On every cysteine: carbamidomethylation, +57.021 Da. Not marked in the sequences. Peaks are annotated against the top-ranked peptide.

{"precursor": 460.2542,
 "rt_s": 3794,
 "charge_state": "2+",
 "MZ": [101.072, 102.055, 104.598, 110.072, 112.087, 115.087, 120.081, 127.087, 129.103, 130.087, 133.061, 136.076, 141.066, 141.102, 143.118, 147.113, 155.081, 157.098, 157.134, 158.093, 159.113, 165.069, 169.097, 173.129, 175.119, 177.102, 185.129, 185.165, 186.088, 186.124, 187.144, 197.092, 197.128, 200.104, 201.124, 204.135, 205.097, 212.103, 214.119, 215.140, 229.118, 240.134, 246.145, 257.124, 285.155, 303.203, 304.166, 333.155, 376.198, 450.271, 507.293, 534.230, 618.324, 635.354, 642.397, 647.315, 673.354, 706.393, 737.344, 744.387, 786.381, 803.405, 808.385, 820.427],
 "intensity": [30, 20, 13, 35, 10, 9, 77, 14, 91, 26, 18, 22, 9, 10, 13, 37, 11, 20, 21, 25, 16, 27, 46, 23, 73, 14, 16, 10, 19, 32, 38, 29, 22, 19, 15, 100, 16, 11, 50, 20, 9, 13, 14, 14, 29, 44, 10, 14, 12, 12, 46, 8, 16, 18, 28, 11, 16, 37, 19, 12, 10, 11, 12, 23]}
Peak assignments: y1 at 147.113, y2 at 204.135, y3 at 303.203, y4 at 450.271, y5 at 507.293, y6 at 635.354, y7 at 706.393, y8 at 820.427, b2 at 214.119, b3 at 285.155, y1-H2O at 129.103, y1-NH3 at 130.087, y6-NH3 at 618.324, y8-NH3 at 803.405, b2-NH3 at 197.092, a2 at 186.124, int AQG at 257.124, int GFV at 304.166, int QGF at 333.155, imm Q at 101.072, imm F at 120.081
Best match: VNAQGFVGK, 99%
PTMs: none; Elemental formula: C41H66N12O12; Calculated mass: 918.4923 Da; Matched intensity: 48%; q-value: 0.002; Measured neutral mass: 918.494 Da

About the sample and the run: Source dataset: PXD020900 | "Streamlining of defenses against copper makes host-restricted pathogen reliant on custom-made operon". Biological source: Bordetella bronchiseptica. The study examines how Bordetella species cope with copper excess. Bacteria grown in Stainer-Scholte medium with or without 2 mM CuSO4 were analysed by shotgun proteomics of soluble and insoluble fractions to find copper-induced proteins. French press lysis; ultracentrifugation into soluble and insoluble fractions; short SDS-PAGE stacking, one gel slice per sample, in-gel trypsin digestion; nanoLC C18 500 mm, 170 min gradient; Q Exactive HCD top-15 DDA. Recorded for this sample: material: cells; medium: Stainer-Scholte medium. Digestion was done with trypsin. Spectrometer: Q Exactive.